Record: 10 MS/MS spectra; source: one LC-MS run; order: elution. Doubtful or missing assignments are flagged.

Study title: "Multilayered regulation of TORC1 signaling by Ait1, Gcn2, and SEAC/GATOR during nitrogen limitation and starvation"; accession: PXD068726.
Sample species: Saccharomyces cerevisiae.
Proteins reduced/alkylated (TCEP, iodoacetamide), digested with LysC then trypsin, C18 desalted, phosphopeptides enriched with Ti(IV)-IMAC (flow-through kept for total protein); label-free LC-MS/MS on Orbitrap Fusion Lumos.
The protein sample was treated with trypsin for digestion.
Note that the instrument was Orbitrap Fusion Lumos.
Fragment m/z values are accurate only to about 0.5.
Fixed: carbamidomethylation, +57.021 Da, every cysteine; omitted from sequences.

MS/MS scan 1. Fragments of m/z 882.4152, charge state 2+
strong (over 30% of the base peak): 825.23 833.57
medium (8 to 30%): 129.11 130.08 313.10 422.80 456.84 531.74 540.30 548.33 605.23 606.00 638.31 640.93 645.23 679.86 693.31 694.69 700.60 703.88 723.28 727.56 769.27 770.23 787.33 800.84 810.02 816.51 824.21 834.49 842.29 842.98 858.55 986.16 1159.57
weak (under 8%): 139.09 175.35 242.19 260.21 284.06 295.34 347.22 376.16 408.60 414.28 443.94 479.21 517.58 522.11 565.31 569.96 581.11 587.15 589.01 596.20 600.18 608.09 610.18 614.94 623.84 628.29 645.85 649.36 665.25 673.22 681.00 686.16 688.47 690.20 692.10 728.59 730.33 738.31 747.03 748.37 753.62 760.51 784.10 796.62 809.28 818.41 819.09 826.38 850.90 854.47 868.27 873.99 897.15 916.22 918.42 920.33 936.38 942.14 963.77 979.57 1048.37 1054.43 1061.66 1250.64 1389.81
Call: RRSS(+79.97)NYSLDGSNSLK
Chance of being right: 0.45
Lower-ranked matches: RRS(+79.97)SNYSLDGSNSLK (prob. 0.35); RRSSNYS(+79.97)LDGSNSLK (prob. 0.10)
Same sequence; the site is what is uncertain.
What each peak is for the leading candidate:
m/z 129.11: a1 or y1-H2O
m/z 242.19: y2-H2O
m/z 260.21: y2
m/z 295.34: b2-H2O
m/z 313.10: b2
m/z 347.22: y3
m/z 548.33: y5
m/z 605.23: y6
m/z 703.88: b13-H3PO4(2+)
m/z 816.51: a6 or y8-NH3
m/z 1061.66: b9-H3PO4
m/z 1159.57: b9

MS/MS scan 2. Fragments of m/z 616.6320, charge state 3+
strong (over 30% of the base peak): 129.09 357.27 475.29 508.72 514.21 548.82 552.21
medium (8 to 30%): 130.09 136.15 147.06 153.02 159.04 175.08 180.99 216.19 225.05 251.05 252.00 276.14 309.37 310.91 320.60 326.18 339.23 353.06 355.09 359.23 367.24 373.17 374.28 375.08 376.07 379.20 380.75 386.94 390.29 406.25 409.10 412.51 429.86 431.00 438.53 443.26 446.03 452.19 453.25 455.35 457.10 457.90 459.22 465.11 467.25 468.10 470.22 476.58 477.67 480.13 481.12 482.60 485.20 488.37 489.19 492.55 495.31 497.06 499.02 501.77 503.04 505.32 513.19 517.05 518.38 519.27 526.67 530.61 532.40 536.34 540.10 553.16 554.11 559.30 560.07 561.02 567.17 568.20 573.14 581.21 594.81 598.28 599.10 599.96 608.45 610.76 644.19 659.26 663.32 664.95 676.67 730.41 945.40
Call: HISAAQS(+79.97)QSQNLINEK
Chance of being right: 0.85
Lower-ranked matches: HISAAQSQS(+79.97)QNLINEK (prob. 0.10)
Same sequence; the site is what is uncertain.
What each peak is for the leading candidate:
m/z 129.09: y1-H2O
m/z 147.06: y1
m/z 251.05: b2
m/z 276.14: y2
m/z 390.29: y3
m/z 409.10: b4
m/z 452.19: b8(2+) or a5
m/z 480.13: b5
m/z 730.41: y6
m/z 945.40: y8

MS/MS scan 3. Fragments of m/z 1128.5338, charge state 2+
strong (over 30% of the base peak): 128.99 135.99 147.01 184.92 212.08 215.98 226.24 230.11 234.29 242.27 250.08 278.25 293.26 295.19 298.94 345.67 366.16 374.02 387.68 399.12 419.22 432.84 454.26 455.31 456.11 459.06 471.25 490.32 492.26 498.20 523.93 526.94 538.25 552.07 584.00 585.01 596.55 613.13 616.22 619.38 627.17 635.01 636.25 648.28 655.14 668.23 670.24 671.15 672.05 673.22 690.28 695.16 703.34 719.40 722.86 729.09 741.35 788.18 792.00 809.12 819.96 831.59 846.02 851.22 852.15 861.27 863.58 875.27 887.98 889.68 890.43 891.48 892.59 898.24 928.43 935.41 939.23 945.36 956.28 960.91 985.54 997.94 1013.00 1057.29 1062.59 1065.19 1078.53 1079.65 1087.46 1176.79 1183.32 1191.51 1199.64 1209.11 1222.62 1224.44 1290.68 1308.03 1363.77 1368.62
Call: KTAGLLSPTEENETT(+79.97)NAGQSK
Chance of being right: 0.40
Lower-ranked matches: KTAGLLSPTEENET(+79.97)TNAGQSK (prob. 0.20); KTAGLLSPT(+79.97)EENETTNAGQSK (prob. 0.15); KTAGLLS(+79.97)PTEENETTNAGQSK (prob. 0.10)
Same sequence; the site is what is uncertain.
What each peak is for the leading candidate:
m/z 147.01: y1
m/z 230.11: b2
m/z 234.29: y2
m/z 419.22: y4
m/z 471.25: b5
m/z 490.32: y5

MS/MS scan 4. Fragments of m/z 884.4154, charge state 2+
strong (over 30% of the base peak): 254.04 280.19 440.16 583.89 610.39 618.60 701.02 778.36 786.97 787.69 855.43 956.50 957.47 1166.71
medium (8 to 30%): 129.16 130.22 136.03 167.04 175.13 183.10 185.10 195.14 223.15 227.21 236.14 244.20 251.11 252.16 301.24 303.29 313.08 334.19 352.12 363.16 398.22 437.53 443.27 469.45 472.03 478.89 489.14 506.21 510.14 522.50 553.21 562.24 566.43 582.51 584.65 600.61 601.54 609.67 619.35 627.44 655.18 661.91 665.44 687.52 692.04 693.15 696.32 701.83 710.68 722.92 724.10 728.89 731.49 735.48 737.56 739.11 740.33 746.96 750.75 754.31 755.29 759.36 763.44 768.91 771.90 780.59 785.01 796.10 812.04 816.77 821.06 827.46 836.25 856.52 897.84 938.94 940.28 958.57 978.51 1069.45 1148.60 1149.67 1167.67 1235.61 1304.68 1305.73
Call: YSPSS(+79.97)PLTTNSIHQR
Chance of being right: 0.80
Lower-ranked matches: YSPS(+79.97)SPLTTNSIHQR (prob. 0.15)
Same sequence; the site is what is uncertain.
What each peak is for the leading candidate:
m/z 175.13: y1
m/z 223.15: a2
m/z 251.11: b2
m/z 303.29: y2
m/z 440.16: y3
m/z 478.89: y8(2+)
m/z 553.21: y4
m/z 583.89: y10(2+)
m/z 618.60: y11-H3PO4(2+)
m/z 754.31: y6
m/z 759.36: y13(2+)
m/z 855.43: y7
m/z 856.52: y7 isotope
m/z 956.50: y8
m/z 957.47: y8 isotope
m/z 1069.45: y9
m/z 1166.71: y10
m/z 1167.67: y10 isotope
m/z 1235.61: y11-H3PO4

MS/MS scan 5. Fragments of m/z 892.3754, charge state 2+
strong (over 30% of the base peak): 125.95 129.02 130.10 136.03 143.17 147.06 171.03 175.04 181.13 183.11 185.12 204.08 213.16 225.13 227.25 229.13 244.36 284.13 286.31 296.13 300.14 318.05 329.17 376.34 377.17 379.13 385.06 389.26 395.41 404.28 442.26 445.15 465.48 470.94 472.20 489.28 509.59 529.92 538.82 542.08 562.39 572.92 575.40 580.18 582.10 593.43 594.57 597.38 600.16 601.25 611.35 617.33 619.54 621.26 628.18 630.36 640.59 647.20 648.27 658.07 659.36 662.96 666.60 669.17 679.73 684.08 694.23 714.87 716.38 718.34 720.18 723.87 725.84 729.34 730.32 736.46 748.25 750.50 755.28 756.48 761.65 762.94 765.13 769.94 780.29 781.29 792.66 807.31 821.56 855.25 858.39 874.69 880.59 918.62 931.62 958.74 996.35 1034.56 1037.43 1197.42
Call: S(+79.97)TEDESSSYTQLTQK
Chance of being right: 0.20
Lower-ranked matches: STEDESS(+79.97)SYTQLTQK (prob. 0.20); STEDESSS(+79.97)YTQLTQK (prob. 0.20); STEDES(+79.97)SSYTQLTQK (prob. 0.15)
Same sequence; the site is what is uncertain.
What each peak is for the leading candidate:
m/z 136.03: immonium Y
m/z 147.06: y1
m/z 171.03: b2-H3PO4
m/z 300.14: b3-H3PO4
m/z 376.34: y3
m/z 489.28: y4
m/z 617.33: y5
m/z 718.34: y6
m/z 1197.42: b11-H3PO4

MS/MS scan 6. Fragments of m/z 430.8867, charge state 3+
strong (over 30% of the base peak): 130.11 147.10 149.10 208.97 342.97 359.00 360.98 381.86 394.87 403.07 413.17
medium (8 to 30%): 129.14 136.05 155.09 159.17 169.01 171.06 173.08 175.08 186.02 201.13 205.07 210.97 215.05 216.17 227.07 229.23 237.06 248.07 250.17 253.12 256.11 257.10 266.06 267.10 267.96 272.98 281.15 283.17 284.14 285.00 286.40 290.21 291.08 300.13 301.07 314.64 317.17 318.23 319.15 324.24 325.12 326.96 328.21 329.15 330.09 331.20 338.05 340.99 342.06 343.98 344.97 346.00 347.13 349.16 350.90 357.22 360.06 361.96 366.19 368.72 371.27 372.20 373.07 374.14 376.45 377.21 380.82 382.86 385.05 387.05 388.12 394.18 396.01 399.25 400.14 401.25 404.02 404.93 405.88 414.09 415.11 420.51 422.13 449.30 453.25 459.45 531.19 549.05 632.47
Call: KSS(+79.97)YITVDGIK
Chance of being right: 0.60
Lower-ranked matches: KS(+79.97)SYITVDGIK (prob. 0.25)
Same sequence; the site is what is uncertain.
What each peak is for the leading candidate:
m/z 136.05: immonium Y
m/z 147.10: y1
m/z 216.17: b2
m/z 317.17: y3
m/z 380.82: b6(2+)

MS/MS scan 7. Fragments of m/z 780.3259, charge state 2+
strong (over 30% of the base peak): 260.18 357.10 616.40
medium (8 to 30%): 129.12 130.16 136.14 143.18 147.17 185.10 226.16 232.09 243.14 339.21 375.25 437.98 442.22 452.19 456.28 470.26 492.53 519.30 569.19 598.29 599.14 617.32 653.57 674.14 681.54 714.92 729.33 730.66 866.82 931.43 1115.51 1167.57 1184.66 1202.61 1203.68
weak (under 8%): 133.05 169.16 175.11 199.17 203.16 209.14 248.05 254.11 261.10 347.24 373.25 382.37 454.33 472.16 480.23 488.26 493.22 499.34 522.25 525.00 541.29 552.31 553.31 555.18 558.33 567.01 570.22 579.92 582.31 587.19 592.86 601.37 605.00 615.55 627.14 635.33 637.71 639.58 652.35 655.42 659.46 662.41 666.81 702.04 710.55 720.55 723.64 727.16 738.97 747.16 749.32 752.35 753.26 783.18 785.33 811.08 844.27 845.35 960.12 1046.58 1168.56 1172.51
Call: VCSS(+79.97)DSDLPGSDIK
Chance of being right: 0.90
Lower-ranked matches: VCS(+79.97)SDSDLPGSDIK (prob. 0.10)
Same sequence; the site is what is uncertain.
What each peak is for the leading candidate:
m/z 129.12: y1-H2O
m/z 147.17: y1
m/z 232.09: a2
m/z 243.14: y2-NH3 or b2-NH3
m/z 260.18: y2 or b2
m/z 347.24: b3
m/z 375.25: y3
m/z 519.30: y5
m/z 558.33: y11-H3PO4(2+)
m/z 598.29: y6-H2O or y11-H2O(2+)
m/z 616.40: y6
m/z 617.32: y6 isotope
m/z 729.33: y7
m/z 931.43: y9
m/z 1046.58: y10
m/z 1115.51: y11-H3PO4
m/z 1202.61: y12-H3PO4
m/z 1203.68: y12-H3PO4 isotope

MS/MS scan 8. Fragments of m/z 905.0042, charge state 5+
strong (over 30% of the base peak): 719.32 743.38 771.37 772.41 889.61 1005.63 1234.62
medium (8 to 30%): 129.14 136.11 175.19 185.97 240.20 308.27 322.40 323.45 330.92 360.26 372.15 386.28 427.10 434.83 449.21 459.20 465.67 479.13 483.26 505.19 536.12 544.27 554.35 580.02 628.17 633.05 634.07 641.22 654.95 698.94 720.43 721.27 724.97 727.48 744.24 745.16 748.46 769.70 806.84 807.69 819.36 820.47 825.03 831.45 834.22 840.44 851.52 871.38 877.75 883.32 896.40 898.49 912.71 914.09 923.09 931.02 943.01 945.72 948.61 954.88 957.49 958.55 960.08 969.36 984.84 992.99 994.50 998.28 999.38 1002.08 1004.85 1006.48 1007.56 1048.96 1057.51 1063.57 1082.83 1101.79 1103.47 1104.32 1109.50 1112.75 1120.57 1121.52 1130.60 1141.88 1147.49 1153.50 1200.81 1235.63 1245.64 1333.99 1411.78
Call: YERPPQPPPAYDPNHRPPS(+79.97)S(+79.97)SENSAAANVNDGQTPYHFR
Chance of being right: 0.15
Lower-ranked matches: YERPPQPPPAYDPNHRPPSSS(+79.97)ENS(+79.97)AAANVNDGQTPYHFR (prob. 0.15); YERPPQPPPAYDPNHRPPSS(+79.97)S(+79.97)ENSAAANVNDGQTPYHFR (prob. 0.15); YERPPQPPPAYDPNHRPPS(+79.97)SSENS(+79.97)AAANVNDGQTPYHFR (prob. 0.15)
Same sequence; the site is what is uncertain.
What each peak is for the leading candidate:
m/z 136.11: immonium Y
m/z 175.19: y1
m/z 322.40: y2 or b5(2+)
m/z 386.28: b6(2+)
m/z 434.83: b7(2+)
m/z 449.21: b3
m/z 459.20: y3
m/z 483.26: b8(2+)
m/z 719.32: y5
m/z 743.38: y20-H2O(3+) or a6
m/z 771.37: b6
m/z 772.41: b6 isotope
m/z 820.47: y6
m/z 948.61: y7
m/z 958.55: b16(2+)
m/z 1005.63: y8
m/z 1006.48: y8 isotope
m/z 1120.57: y9
m/z 1234.62: y10
m/z 1235.63: y10 isotope
m/z 1411.78: b12

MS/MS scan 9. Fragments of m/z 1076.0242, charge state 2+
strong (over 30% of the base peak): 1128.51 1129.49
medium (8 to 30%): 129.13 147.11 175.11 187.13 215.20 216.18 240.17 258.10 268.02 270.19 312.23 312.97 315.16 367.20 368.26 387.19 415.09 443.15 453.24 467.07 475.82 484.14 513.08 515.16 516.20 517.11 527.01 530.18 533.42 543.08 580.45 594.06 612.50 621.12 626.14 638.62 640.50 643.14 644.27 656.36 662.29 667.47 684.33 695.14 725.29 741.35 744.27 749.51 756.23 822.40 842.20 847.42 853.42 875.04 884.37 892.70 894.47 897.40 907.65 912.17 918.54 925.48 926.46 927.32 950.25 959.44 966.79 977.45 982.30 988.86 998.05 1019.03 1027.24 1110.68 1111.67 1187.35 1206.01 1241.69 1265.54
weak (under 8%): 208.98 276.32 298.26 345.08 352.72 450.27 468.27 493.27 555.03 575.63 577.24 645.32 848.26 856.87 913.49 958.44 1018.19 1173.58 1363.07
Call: SLS(+79.97)PTSEKIPIAGQEQEEK
Chance of being right: 0.75
Lower-ranked matches: S(+79.97)LSPTSEKIPIAGQEQEEK (prob. 0.20)
Same sequence; the site is what is uncertain.
What each peak is for the leading candidate:
m/z 129.13: y1-H2O
m/z 147.11: y1
m/z 270.19: b3-H3PO4
m/z 276.32: y2
m/z 367.20: b4-H3PO4
m/z 387.19: y3-H2O
m/z 468.27: b5-H3PO4
m/z 533.42: y4
m/z 662.29: y5
m/z 684.33: b7-H3PO4
m/z 847.42: y7
m/z 848.26: y7 isotope
m/z 892.70: y16(2+)
m/z 918.54: y8
m/z 925.48: b9-H3PO4
m/z 926.46: b9-H3PO4 isotope
m/z 1027.24: p-H3PO4(2+)
m/z 1128.51: y10
m/z 1129.49: y10 isotope
m/z 1241.69: y11

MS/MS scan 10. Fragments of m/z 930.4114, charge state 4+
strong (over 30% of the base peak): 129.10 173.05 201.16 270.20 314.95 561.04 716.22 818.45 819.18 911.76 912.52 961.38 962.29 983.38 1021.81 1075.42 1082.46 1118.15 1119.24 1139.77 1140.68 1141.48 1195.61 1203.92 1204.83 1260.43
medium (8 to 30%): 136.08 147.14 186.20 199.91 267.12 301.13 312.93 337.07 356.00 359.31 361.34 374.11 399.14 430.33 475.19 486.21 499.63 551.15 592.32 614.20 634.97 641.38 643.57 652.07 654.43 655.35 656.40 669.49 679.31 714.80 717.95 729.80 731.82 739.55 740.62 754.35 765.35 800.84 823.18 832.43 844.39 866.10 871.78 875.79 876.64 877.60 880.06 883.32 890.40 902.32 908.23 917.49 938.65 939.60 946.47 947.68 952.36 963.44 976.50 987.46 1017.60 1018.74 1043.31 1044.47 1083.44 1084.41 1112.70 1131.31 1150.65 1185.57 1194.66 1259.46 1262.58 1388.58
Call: AES(+79.97)ECDLDAEIKDEIVADVNDRENSETTEVSR
Chance of being right: 0.99
What each peak is:
m/z 173.05: a2
m/z 201.16: b2
m/z 270.20: b3-H3PO4
m/z 361.34: y3
m/z 399.14: b4-H3PO4
m/z 654.43: y11(2+)
m/z 729.80: b13-H3PO4(2+)
m/z 818.45: y14(2+)
m/z 890.40: y8-H2O
m/z 911.76: y16(2+)
m/z 961.38: y17(2+)
m/z 983.38: y26(3+)
m/z 1017.60: y18(2+)
m/z 1021.81: y27(3+)
m/z 1043.31: b19-H3PO4(2+) or a9
m/z 1082.46: y19(2+)
m/z 1118.15: y29(3+)
m/z 1139.77: y20(2+)
m/z 1203.92: y21(2+)
m/z 1260.43: y22(2+)